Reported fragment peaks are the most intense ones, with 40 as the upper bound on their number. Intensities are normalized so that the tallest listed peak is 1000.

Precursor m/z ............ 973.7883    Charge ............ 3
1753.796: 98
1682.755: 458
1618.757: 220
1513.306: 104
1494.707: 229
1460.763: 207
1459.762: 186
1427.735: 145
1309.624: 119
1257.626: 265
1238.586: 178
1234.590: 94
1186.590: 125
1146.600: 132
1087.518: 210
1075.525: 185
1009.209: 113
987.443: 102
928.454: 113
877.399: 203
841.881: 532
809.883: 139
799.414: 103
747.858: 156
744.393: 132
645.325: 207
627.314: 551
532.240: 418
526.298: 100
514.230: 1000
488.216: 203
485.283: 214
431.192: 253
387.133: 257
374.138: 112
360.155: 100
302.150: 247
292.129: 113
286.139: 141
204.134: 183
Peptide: DAVMAVSSTFTSLDPYDSNDTLSQAVGK, low
Observed mass: 2918.343 Da
Annotation: 204.134 -> y2, 286.139 -> b3, 488.216 -> b5, 747.858 -> y14^2, 1234.590 -> y12, 1494.707 -> y14

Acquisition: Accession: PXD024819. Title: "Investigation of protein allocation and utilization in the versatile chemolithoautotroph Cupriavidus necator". Derived from Cupriavidus necator H16. Recorded for this sample: strain: H16 (DSM 428); genome: GCA_000009285.2; material: whole cells; setting: chemostat steady state; medium: minimal medium, ammonium limitation (fructose carbon source); dilution rate: 0.20 per hour. The peptides come from proteins digested with trypsin. Instrument used: Q Exactive HF. Fragmentation used: HCD.